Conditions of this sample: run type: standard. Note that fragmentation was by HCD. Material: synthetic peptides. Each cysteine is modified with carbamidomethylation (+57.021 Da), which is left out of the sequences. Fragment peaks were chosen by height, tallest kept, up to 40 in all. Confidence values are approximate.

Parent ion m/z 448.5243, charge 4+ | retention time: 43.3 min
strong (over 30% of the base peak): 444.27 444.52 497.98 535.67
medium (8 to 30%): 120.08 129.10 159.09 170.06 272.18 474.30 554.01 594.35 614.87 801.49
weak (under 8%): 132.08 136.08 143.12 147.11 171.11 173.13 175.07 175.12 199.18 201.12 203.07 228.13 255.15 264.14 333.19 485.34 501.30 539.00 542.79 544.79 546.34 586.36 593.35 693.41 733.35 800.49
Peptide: WLAPERLLLRPASIR 0.85
Modified residues: none
Calculated mass: 1790.0679 Da
Mass error: +0.1 ppm
Observed mass: 1790.068 Da
Annotation: {"535.67": "y(14)+++", "497.98": "y(13)+++", "444.27": "parent-NH3++++", "444.52": "parent-NH3++++ 13C", "474.30": "y(12)+++", "159.09": "Imm-W", "272.18": "a(2)", "173.13": "int SI-CO", "175.12": "y(1)", "201.12": "int SI", "800.49": "b(14)-NH3++"}